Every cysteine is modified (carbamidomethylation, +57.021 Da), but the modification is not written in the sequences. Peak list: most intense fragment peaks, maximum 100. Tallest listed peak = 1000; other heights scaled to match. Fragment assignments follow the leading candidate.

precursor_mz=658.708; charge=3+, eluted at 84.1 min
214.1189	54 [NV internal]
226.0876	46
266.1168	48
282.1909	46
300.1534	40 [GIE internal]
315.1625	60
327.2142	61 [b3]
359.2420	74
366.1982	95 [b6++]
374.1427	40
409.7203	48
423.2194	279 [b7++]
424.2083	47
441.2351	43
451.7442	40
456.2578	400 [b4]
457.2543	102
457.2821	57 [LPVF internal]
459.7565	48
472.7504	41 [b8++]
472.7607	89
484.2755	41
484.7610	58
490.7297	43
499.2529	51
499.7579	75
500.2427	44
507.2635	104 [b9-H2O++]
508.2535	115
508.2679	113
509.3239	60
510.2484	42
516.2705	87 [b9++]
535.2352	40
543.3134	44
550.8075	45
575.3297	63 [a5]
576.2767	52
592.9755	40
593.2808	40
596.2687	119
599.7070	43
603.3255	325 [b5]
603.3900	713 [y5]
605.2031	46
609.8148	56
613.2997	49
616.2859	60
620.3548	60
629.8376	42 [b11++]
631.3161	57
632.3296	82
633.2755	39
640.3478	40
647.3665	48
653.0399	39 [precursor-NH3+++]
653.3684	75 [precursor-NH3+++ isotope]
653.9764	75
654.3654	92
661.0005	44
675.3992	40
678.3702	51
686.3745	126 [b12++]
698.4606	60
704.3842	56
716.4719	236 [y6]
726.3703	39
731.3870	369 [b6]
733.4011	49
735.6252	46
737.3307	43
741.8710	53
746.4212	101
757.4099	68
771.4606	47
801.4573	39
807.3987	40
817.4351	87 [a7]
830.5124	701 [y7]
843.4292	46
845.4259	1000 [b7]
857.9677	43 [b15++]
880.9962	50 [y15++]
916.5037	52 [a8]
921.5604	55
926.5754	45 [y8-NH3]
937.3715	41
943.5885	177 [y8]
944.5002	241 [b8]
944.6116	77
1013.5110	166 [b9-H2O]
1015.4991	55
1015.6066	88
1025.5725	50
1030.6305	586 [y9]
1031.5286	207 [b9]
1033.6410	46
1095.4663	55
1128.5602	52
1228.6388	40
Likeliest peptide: RGIEFQNVSLNLPVFLK
Estimated probability: 0.99
Molecular formula: C92H148N24O24
Order not fixed by the main ion series: R1-G2, P13-F15, L16-K17

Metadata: The sample was prepared from Adineta vaga. Sample details: material: whole animal soluble protein extract. The enzyme used for digestion was trypsin. These spectra were measured on timsTOF Pro.